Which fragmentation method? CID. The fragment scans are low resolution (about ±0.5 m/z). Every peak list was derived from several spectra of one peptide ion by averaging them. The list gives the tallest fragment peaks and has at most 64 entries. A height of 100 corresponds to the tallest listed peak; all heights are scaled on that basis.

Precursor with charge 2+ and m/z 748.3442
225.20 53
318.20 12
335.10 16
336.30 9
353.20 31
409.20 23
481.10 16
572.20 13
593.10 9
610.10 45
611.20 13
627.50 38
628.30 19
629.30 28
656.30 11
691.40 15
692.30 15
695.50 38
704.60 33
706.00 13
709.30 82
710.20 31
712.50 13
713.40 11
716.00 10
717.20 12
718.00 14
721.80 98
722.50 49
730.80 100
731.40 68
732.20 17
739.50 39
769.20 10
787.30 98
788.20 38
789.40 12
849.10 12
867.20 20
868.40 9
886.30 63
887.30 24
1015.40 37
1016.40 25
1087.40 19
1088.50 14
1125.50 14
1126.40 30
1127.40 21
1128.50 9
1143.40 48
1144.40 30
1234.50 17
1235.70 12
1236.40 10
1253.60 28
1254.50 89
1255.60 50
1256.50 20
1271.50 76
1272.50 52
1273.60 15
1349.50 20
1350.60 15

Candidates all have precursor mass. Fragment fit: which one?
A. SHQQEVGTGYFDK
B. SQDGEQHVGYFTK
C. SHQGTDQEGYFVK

A, SHQQEVGTGYFDK. The number of matched b and y ions is 19 for A, 2 for B and 7 for C.

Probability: 99%
Annotated peaks: 409.20 y3, 572.20 y4, 629.30 y5, 787.30 y7, 886.30 y8, 1015.40 y9, 1143.40 y10, 1271.50 y11, 225.20 b2, 353.20 b3, 481.10 b4, 610.10 b5, 709.30 b6, 867.20 b8, 1087.40 b10, 1234.50 b11, 1349.50 b12, 769.20 y7-H2O, 1125.50 y10-H2O, 1126.40 y10-NH3, 1253.60 y11-H2O, 335.10 b3-H2O, 593.10 b5-NH3, 691.40 b6-H2O, 692.30 b6-NH3, 739.50 precursor-H2O++, 611.20 b5 iso1, 710.20 b6 iso1, 788.20 y7 iso1, 887.30 y8 iso1, 1016.40 y9 iso1, 1088.50 b10 iso1, 1127.40 y10-NH3 iso1, 1144.40 y10 iso1, 1235.70 b11 iso1, 1272.50 y11 iso1, 1350.60 b12 iso1